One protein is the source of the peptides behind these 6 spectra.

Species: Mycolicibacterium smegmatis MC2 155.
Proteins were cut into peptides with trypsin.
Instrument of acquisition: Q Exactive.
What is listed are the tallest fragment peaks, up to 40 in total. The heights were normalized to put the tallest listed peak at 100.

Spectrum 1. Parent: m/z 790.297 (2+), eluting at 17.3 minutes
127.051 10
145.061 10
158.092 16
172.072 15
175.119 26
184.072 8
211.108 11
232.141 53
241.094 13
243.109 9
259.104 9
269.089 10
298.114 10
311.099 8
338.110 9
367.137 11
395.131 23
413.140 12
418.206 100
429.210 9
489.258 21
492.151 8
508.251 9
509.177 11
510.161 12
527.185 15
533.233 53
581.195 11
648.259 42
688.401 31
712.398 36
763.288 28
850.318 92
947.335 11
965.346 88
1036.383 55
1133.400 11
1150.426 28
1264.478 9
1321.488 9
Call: GGGSGNNADSDDDGEGR
ID confidence: 99%
Matched peaks: y1 at 175.119, y2 at 232.141, y4 at 418.206, y5 at 533.233, y6 at 648.259, y7 at 763.288, y8 at 850.318, y9 at 965.346, y10 at 1036.383, y11 at 1150.426, y12 at 1264.478, y13 at 1321.488, b3 at 172.072, b4 at 259.104, y1-NH3 at 158.092, y9-H2O at 947.335, y11-NH3 at 1133.400, b4-H2O at 241.094, b5-H2O at 298.114, b6-NH3 at 413.140, b7-NH3 at 527.185, int GS-H2O at 127.051, int GS at 145.061

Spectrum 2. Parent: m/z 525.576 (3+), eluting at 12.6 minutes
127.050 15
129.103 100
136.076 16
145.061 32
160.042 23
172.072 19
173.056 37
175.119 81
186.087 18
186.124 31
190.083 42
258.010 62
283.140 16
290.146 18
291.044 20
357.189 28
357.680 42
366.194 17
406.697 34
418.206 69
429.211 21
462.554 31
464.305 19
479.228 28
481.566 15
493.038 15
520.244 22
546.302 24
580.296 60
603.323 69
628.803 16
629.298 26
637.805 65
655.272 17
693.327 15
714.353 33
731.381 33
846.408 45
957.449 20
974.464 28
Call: DGQDGKQDQGKQDR
ID confidence: 99%
Matched peaks: y1 at 175.119, y2 at 290.146, y3 at 418.206, y4 at 546.302, y5 at 603.323, y6 at 731.381, y6++ at 366.194, y7 at 846.408, y8 at 974.464, y10++ at 580.296, y11++ at 637.805, b2 at 173.056, y6-NH3 at 714.353, y6-H2O++ at 357.189, y6-NH3++ at 357.680, y8-NH3 at 957.449, y8-NH3++ at 479.228, y11-H2O++ at 628.803, y11-NH3++ at 629.298, y12-NH3++ at 693.327, a2 at 145.061, int GQ at 186.087, int GK at 186.124, int QDGK at 429.211

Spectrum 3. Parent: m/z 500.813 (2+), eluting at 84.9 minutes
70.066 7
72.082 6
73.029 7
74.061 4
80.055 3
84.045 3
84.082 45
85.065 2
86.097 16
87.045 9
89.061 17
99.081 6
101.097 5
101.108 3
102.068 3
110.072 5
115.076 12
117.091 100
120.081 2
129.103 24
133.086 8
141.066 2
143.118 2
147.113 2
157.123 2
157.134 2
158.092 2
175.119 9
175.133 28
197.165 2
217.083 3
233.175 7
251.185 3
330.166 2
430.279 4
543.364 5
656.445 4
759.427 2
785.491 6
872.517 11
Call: KSELIAAIR
ID confidence: 99%
Matched peaks: y1 at 175.119, y4 at 430.279, y5 at 543.364, y6 at 656.445, y7 at 785.491, y8 at 872.517, y1-NH3 at 158.092, a1 at 101.108, imm. E-H2O at 84.045, imm. K-NH3 at 84.082, imm. L/I at 86.097

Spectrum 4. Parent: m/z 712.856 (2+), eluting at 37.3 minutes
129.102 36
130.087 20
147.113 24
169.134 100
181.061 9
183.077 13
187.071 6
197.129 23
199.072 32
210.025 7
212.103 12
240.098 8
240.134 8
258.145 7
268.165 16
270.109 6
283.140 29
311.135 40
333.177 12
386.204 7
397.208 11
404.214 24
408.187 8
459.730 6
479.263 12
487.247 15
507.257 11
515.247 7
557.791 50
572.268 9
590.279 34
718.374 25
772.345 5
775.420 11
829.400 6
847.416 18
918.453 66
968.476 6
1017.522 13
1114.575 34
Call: [-17.0265]-QAGAPVAEKGEAGEK
ID confidence: 99%
Matched peaks: y1 at 147.113, y3 at 333.177, y4 at 404.214, y6 at 590.279, y7 at 718.374, y8 at 847.416, y9 at 918.453, y9++ at 459.730, y10 at 1017.522, y11 at 1114.575, y11++ at 557.791, b2 at 183.077, b3 at 240.098, b4 at 311.135, b5 at 408.187, b6 at 507.257, y1-H2O at 129.102, y1-NH3 at 130.087, y2-H2O at 258.145, y4-H2O at 386.204, y5-H2O at 515.247, y6-H2O at 572.268, y8-H2O at 829.400, a3 at 212.103, a4 at 283.140, a6 at 479.263, int PV-CO at 169.134, int GE at 187.071, int PV at 197.129, int APV at 268.165, int PVAE at 397.208

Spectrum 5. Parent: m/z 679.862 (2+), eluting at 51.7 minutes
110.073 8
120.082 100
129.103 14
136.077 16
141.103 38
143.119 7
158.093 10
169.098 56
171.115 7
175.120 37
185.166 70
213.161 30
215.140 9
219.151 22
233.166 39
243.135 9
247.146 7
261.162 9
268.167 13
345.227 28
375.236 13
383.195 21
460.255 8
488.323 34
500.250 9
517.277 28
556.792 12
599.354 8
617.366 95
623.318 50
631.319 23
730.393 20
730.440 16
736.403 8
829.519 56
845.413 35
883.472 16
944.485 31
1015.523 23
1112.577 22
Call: VFPAVDVNPSGTR
ID confidence: 99%
Matched peaks: y1 at 175.120, y5 at 517.277, y6 at 631.319, y7 at 730.393, y8 at 845.413, y9 at 944.485, y10 at 1015.523, y11 at 1112.577, y11++ at 556.792, b2 at 247.146, y1-NH3 at 158.093, y5-NH3 at 500.250, a2 at 219.151, int PAV at 268.167, int PAVD at 383.195, imm. F at 120.082

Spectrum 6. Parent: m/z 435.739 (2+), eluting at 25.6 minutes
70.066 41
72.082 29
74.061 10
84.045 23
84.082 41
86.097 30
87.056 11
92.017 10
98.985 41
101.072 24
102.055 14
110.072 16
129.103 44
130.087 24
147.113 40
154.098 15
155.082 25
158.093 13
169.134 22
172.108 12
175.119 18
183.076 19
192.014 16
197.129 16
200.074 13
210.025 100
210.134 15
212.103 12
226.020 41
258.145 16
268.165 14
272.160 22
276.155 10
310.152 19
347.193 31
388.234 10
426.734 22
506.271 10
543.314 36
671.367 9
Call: QAGAPVAEK
ID confidence: 99%
Matched peaks: y1 at 147.113, y2 at 276.155, y3 at 347.193, y5 at 543.314, y5++ at 272.160, y7 at 671.367, y1-H2O at 129.103, y1-NH3 at 130.087, y2-H2O at 258.145, b2-NH3 at 183.076, b4-H2O at 310.152, b6-H2O at 506.271, a1 at 101.072, a2 at 172.108, precursor-H2O++ at 426.734, int APV at 268.165, imm. P at 70.066, imm. V at 72.082, imm. E-H2O at 84.045, imm. K-NH3 at 84.082, imm. E at 102.055

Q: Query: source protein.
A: Transcription termination factor Rho (rho, I7G6F1).

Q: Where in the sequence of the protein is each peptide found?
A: KSELIAAIR (81-89), QAGAPVAEK (133-141), QAGAPVAEKGEAGEK (133-147), DGQDGKQDQGKQDR (226-239), GGGSGNNADSDDDGEGR (255-271), VFPAVDVNPSGTR (612-624).

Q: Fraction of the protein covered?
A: The sequence coverage is 68 of 685 residues, equal to 10%.